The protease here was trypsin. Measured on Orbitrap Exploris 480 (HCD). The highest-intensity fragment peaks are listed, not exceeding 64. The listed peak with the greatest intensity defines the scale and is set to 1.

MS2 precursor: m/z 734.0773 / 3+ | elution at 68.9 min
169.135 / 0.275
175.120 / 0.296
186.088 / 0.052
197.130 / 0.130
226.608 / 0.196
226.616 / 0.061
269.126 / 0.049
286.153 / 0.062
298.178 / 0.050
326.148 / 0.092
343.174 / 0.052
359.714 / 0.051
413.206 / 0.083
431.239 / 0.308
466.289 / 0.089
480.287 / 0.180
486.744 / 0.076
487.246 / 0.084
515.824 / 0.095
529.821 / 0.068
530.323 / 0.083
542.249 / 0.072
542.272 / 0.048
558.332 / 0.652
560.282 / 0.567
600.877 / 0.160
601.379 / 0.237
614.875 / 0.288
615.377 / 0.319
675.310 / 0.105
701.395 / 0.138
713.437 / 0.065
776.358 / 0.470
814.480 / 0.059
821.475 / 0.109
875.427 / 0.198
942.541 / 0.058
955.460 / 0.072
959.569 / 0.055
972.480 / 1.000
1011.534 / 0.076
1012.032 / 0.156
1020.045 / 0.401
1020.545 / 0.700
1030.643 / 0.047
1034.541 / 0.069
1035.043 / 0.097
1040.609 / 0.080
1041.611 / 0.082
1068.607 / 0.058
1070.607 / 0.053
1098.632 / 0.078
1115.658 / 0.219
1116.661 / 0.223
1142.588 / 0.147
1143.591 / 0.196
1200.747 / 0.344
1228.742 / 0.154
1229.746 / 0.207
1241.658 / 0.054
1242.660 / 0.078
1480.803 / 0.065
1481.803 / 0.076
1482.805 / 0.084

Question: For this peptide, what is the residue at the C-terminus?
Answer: That is arginine (R).

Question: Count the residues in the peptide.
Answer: Residue count: 17.

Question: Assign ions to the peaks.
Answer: 175.120 = y1+, 431.239 = y4+, 560.282 = y5+, 675.310 = y6+, 776.358 = y7+, 875.427 = y8+, 972.480 = y9+, 486.744 = y9++, 1142.588 = y11+, 1241.658 = y12+, 1482.805 = y14+, 359.714 = b3++, 959.569 = b5+, 480.287 = b5++, 529.821 = b6++, 1115.658 = b7+, 558.332 = b7++, 1228.742 = b8+, 614.875 = b8++, 286.153 = y2-NH3+, 343.174 = y3-NH3+, 542.272 = y5-H2O+, 955.460 = y9-NH3+, 701.395 = b3-NH3+, 814.480 = b4-NH3+, 942.541 = b5-NH3+, 1041.611 = b6-NH3+, 1098.632 = b7-NH3+, 1200.747 = a8+, 169.135 = internal-PV-CO, 186.088 = internal-GQ, 197.130 = internal-PV, 298.178 = internal-PVT, 413.206 = internal-PVTD, 542.249 = internal-PVTDE, 487.246 = y9++ M+1, 530.323 = b6++ M+1, 615.377 = b8++ M+1, 1116.661 = b7+ M+1, 1143.591 = y11+ M+1, 1229.746 = b8+ M+1, 1242.660 = y12+ M+1

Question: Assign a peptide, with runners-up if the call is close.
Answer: [TMTpro]-QRELQVGIPVTDEAGQR - firm

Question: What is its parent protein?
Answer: Sideroflexin-3 (Sfxn3, Q91V61), residues 197 to 213.

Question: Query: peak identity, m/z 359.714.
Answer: m/z: 359.714 | Ion: b3++ | Description: the first 3 residues (QRE), charge 2+

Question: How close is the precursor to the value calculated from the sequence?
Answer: The calculated m/z comes out at 734.0717, for an error of +7.6 ppm.